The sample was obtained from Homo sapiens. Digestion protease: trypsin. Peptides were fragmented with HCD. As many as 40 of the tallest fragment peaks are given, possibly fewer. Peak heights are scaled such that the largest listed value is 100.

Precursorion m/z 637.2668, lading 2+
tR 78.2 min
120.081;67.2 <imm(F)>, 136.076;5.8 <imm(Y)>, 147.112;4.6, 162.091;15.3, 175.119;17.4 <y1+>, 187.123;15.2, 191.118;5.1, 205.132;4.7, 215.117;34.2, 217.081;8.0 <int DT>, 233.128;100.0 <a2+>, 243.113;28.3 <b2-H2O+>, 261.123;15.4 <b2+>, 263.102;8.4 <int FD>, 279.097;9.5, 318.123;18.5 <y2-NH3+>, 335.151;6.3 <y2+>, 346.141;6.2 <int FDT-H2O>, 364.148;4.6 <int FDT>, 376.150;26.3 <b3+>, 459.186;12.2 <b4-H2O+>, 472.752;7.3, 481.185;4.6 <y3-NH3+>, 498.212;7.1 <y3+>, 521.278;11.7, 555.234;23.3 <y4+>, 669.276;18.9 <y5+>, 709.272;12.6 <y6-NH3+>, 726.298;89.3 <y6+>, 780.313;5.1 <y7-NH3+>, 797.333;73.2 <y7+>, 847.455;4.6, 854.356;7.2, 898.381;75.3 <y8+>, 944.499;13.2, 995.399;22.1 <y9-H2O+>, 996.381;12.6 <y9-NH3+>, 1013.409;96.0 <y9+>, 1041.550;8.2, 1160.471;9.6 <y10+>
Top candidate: [+42.0106]-AFDTAGNGYC[+57.0215]R
How sure: 0.99
Next best: n/a
Formula: C53H76N16O19S | Theoretical neutral mass: 1272.5193 Da | Explained intensity: 85% | Bonds covered: 10 of 10 | From protein: Fatty acid synthase (FASN, P49327) | Organism: Homo sapiens | Residues the ladder does not order: none